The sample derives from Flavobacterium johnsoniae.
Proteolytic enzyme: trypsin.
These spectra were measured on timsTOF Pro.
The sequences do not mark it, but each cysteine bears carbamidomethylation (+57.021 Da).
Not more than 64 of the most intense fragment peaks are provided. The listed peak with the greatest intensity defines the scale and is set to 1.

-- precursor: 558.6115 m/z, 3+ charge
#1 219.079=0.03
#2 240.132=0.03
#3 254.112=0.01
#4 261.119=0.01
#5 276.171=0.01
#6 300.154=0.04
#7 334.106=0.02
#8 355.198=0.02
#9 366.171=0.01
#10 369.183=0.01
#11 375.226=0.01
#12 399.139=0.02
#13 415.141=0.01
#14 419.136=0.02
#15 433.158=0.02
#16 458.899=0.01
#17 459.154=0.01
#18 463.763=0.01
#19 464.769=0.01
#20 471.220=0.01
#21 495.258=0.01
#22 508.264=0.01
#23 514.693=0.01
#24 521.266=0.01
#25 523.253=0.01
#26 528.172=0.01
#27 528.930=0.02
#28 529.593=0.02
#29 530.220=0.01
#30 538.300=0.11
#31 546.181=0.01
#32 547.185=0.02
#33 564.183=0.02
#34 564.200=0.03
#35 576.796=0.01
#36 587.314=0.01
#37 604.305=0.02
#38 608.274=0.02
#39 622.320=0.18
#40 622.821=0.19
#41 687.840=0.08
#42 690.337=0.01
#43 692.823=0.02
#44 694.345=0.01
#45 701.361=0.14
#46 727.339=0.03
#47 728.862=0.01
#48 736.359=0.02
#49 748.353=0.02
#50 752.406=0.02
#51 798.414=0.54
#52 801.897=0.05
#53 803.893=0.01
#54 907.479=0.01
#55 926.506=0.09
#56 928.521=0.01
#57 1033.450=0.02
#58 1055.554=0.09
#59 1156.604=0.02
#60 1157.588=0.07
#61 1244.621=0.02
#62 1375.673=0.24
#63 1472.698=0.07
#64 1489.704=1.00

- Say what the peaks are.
  276.171 y2
538.300 y4
701.361 y5
798.414 y6
926.506 y7
463.763 y7^2
1055.554 y8
1156.604 y9
622.320 y10^2
687.840 y11^2
458.899 y11^3
1489.704 y12
801.897 y13^2
300.154 b3
521.266 y4-NH3
736.359 y12-H2O^2
219.079 int(MS)
334.106 int(DMS)
355.198 int(EKP)
523.253 int(PYYV)
622.821 y10^2 isotope

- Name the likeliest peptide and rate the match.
  ALDMSTEKPYYVTR
P(correct): 0.99